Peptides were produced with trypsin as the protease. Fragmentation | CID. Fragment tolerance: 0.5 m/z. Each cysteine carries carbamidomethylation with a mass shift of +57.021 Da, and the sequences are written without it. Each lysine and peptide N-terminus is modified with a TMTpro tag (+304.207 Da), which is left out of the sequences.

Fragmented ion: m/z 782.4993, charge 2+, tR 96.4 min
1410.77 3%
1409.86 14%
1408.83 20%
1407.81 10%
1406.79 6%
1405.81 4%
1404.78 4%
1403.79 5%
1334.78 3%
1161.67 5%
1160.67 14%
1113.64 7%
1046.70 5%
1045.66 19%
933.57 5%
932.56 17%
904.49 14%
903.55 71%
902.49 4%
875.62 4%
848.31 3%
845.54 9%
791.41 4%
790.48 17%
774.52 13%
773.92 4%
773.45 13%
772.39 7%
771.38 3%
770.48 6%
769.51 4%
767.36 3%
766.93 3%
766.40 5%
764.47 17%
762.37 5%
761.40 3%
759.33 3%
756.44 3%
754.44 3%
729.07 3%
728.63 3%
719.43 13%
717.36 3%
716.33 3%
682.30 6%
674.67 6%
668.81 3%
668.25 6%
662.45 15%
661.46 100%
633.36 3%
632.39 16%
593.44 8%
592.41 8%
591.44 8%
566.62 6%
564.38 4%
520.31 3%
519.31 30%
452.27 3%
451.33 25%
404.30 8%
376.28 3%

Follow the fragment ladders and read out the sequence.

For precursor m/z 782.4993 and charge 2+: neutral mass 1562.984 Da.

The y series goes from the C-terminus, and its starting value is water plus a proton (19.018):
y1 451.33: +432.31 = K(+304.21)
y2 564.38: +113.05 = L/I
y3 661.46: +97.08 = P
y4 774.52: +113.06 = L/I
y5 845.54: +71.02 = A
y6 932.56: +87.02 = S
y7 1045.66: +113.10 = L/I
y8 1160.67: +115.01 = D
What is left from the last y ion to MH+: 403.32 = V with the terminal +304.21

From a start of one proton (1.007), the b ions read from the N-terminal end:
b1 404.30: +403.29 = V with the terminal +304.21
b2 519.31: +115.01 = D
b3 632.39: +113.08 = L/I
b4 719.43: +87.04 = S
b5 790.48: +71.05 = A
b6 903.55: +113.07 = L/I
b8 1113.64: +210.09 = a gap consistent with L/I + P
The last b ion falls 432.34 short of MH+ minus water, which corresponds to K(+304.21)

Result: VDISALPLK, 1562.989 Da (calculated). These steps cannot tell L from I.

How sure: confident
Peak assignments:
  376.28 a1
  404.30 b1
  451.33 y1
  452.27 y1 iso1
  519.31 b2
  520.31 b2 iso1
  564.38 y2
  632.39 b3
  633.36 b3 iso1
  661.46 y3
  662.45 y3 iso1
  719.43 b4
  772.39 b5-H2O
  773.45 parent-H2O++
  774.52 y4
  790.48 b5
  791.41 b5 iso1
  845.54 y5
  875.62 a6
  903.55 b6
  904.49 b6 iso1
  932.56 y6
  933.57 y6 iso1
  1045.66 y7
  1046.70 y7 iso1
  1113.64 b8
  1160.67 y8
  1161.67 y8 iso1